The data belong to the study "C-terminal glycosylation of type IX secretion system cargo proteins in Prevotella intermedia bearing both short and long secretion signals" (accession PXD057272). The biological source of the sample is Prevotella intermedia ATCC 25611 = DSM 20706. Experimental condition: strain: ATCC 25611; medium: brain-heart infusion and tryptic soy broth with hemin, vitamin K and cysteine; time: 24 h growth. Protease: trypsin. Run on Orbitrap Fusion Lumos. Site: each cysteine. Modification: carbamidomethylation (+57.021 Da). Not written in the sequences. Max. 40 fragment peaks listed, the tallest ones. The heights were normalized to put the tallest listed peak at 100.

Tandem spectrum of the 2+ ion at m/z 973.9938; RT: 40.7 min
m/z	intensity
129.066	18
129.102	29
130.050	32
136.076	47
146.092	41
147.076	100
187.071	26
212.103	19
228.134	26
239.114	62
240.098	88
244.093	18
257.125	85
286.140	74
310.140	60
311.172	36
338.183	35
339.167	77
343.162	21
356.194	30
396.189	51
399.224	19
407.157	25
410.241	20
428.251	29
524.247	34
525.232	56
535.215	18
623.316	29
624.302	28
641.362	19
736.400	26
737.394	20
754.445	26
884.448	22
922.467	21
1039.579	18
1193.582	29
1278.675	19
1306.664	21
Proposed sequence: QQVGEVLGEKINVQDYQ
P(correct): 90%
Formula: C84H135N23O30 | Error: -0.8 ppm | Cleavages seen: 6 of 16 | Termini: one end was not made by the enzyme
Assignments: 147.076 y1, 310.140 y2, 1193.582 y10, 1306.664 y11, 257.125 b2, 356.194 b3, 129.066 y1-H2O, 130.050 y1-NH3, 407.157 y3-H2O, 535.215 y4-H2O, 239.114 b2-H2O, 240.098 b2-NH3, 338.183 b3-H2O, 339.167 b3-NH3, 396.189 b4-NH3, 524.247 b5-H2O, 525.232 b5-NH3, 623.316 b6-H2O, 624.302 b6-NH3, 736.400 b7-H2O, 922.467 b9-H2O, 1278.675 b12-NH3, 187.071 int. GE, 228.134 int. QV, 244.093 int. QD, 286.140 int. VGE, 343.162 int. VQD, 399.224 int. GEVL, 428.251 int. LGEK, 136.076 imm. Y